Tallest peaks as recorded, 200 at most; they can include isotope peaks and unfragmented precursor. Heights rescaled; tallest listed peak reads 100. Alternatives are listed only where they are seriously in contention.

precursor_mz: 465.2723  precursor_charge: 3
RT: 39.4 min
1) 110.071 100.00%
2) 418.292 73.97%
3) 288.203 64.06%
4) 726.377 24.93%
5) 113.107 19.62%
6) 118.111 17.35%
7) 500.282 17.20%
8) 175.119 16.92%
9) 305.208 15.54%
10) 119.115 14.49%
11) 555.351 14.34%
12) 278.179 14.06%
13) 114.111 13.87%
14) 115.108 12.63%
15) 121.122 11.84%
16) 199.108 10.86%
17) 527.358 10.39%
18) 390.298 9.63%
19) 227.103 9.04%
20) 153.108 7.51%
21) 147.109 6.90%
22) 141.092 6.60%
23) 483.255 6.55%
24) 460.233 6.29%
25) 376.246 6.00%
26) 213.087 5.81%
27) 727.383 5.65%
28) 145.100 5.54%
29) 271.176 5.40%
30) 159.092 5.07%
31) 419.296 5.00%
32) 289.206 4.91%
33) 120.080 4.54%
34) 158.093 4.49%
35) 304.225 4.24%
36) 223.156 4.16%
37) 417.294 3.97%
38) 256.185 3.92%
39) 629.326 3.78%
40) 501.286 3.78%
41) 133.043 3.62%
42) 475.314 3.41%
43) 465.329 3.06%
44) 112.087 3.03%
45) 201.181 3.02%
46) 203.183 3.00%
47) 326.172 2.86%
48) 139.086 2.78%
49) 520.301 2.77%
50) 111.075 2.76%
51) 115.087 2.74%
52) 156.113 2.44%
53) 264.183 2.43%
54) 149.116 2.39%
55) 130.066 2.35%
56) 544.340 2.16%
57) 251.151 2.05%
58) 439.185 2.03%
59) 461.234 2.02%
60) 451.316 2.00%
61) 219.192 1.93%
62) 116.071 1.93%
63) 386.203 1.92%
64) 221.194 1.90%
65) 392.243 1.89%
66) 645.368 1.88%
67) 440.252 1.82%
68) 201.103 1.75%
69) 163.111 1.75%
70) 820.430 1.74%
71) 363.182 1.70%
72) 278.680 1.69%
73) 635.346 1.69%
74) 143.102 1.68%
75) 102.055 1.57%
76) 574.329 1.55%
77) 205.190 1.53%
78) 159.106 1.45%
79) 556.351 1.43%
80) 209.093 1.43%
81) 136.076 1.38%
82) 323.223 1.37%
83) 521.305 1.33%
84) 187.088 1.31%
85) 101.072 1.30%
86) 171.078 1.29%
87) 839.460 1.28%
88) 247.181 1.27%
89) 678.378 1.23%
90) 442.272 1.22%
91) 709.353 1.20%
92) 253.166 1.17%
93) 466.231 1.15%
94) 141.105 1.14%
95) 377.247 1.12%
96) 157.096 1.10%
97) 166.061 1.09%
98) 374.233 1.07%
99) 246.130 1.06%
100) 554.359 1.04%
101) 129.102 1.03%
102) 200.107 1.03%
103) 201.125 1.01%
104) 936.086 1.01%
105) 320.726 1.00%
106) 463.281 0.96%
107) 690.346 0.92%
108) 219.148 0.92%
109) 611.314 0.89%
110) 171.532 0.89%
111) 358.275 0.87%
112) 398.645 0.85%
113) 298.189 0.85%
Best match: [iTRAQ8plex]-IHIPEPDLR (confidence 0.99)
Theoretical neutral mass: 1392.8032 Da; Neutral mass: 1392.795 Da
Fragment matches: 102.055 [Imm-E], 110.071 [Imm-H], 111.075 [Imm-H iso1], 112.087 [Imm-R-NH3], 113.107 [reporter ion], 114.111 [reporter ion], 115.108 [reporter ion], 118.111 [reporter ion], 119.115 [reporter ion], 121.122 [reporter ion], 158.093 [y1-NH3], 175.119 [y1], 199.108 [internal-PE-CO], 209.093 [internal-PE-H2O], 213.087 [internal-PD], 223.156 [internal-HI-CO], 227.103 [internal-PE], 251.151 [internal-HI], 271.176 [y2-NH3], 278.179 [b2++], 278.680 [b2++ iso1], 288.203 [y2], 289.206 [y2 iso1], 326.172 [internal-PDL], 386.203 [y3-NH3], 390.298 [a1], 418.292 [b1], 419.296 [b1 iso1], 439.185 [internal-PEPD], 483.255 [y4-NH3], 500.282 [y4], 501.286 [y4 iso1], 527.358 [a2], 555.351 [b2], 556.351 [b2 iso1], 611.314 [y5-H2O], 629.326 [y5], 709.353 [y6-NH3], 726.377 [y6], 727.383 [y6 iso1], 839.460 [y7]

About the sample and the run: The sample under study is from Capra hircus. Sample conditions: strain: Anhui white goat; material: ovary; itraq mix: prepubertal and pubertal ovaries. The protein sample was treated with trypsin for digestion. The instrument used was Q Exactive HF.